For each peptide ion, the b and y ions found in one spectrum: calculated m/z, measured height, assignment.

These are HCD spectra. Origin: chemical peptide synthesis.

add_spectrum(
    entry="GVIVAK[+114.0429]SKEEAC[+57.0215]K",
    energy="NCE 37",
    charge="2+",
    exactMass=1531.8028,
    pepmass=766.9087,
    ms2={147.113: (32, "y1"), 157.097: (27, "b2"), 270.181: (100, "b3"), 307.143: (33, "y2"), 369.250: (19, "b4"), 378.181: (24, "y3"), 547.269: (16, "y8^2"), 582.788: (20, "y9^2"), 632.322: (16, "y10^2"), 636.266: (21, "y5"), 764.361: (18, "y6"), 851.393: (59, "y7"), 1093.531: (43, "y8"), 1164.568: (79, "y9"), 1263.636: (61, "y10")}
)

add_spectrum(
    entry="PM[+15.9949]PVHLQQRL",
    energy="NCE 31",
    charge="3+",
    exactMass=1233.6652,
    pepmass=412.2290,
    ms2={132.102: (77, "y1"), 245.095: (48, "b2"), 288.203: (4, "y2"), 289.641: (15, "b5^2"), 397.735: (87, "y6^2"), 416.262: (21, "y3"), 441.217: (23, "b4"), 447.269: (12, "y7^2"), 495.796: (55, "y8^2"), 544.320: (100, "y4"), 569.313: (12, "y9^2"), 578.276: (10, "b5"), 657.404: (90, "y5"), 794.463: (66, "y6"), 893.532: (14, "y7"), 990.584: (5, "y8")}
)

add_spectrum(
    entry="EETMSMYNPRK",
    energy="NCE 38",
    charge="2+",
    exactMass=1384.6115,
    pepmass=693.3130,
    ms2={147.113: (8, "y1"), 259.092: (34, "b2"), 360.140: (13, "b3"), 400.267: (40, "y3"), 448.226: (3, "y7^2"), 514.310: (26, "y4"), 677.373: (47, "y5"), 808.413: (38, "y6"), 895.445: (100, "y7"), 1026.486: (29, "y8"), 1127.534: (25, "y9")}
)

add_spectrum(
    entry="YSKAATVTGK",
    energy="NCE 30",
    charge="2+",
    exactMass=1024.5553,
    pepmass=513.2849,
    ms2={147.113: (21, "y1"), 204.134: (32, "y2"), 251.103: (18, "b2"), 305.182: (36, "y3"), 379.198: (7, "b3"), 388.237: (78, "y8^2"), 404.250: (7, "y4"), 431.753: (54, "y9^2"), 450.235: (14, "b4"), 505.298: (13, "y5"), 521.272: (6, "b5"), 576.335: (40, "y6"), 647.372: (100, "y7"), 721.388: (8, "b7"), 775.467: (39, "y8"), 822.436: (4, "b8"), 862.499: (30, "y9")}
)